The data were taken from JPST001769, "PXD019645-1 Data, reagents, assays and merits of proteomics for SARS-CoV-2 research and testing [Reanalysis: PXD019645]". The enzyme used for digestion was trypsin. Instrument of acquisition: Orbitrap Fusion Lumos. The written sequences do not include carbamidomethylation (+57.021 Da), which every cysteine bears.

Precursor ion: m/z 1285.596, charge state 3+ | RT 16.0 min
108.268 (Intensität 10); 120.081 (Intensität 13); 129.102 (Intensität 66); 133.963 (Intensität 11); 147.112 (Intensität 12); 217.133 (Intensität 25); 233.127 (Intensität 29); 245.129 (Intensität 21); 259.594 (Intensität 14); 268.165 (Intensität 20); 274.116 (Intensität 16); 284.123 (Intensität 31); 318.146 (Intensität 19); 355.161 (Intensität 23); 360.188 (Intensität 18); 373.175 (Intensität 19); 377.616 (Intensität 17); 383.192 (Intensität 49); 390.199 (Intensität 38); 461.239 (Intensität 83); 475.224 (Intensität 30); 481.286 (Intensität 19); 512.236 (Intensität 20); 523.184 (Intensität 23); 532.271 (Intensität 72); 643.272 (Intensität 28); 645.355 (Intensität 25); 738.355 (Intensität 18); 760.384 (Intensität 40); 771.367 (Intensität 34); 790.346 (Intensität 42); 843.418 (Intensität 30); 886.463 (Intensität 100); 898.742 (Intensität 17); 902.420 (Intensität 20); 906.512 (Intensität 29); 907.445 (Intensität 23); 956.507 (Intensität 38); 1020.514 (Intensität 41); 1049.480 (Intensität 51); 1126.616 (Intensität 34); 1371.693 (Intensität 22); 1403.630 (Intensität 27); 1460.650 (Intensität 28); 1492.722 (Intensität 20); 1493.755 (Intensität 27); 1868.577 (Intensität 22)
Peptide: MKPAVDEMFPEGAGPYVDLDEAGGSTGLLM[+15.9949]DLAANEK
Posterior probability: 90%
Elemental formula: C166H260N40O59S3
Calculated monoisotopic mass: 3853.7736 Da
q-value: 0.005
Measured neutral mass: 3853.766 Da
Order not shown by the fragments: M1-E7, P10-A13, P15-A22, G23-L28, L29-M30, N35-E36
Assignments: {"120.081": "immonium F", "129.102": "y1-H2O+", "147.112": "y1+", "268.165": "int PAV", "284.123": "int PEG", "318.146": "int GPY", "355.161": "int PEGA", "373.175": "y3-NH3+", "383.192": "int PAVD", "390.199": "y3+", "461.239": "y4+", "512.236": "int PAVDE", "523.184": "int DEMF", "532.271": "y5+", "643.272": "int PAVDEM", "645.355": "y6+", "738.355": "y15-NH3++", "760.384": "y7+", "771.367": "b7+", "843.418": "y8-CH4SO+", "902.420": "b8+", "956.507": "y9-CH4SO+", "1020.514": "y9+", "1049.480": "b9+", "1403.630": "b13+", "1460.650": "b14+", "1492.722": "y15+"}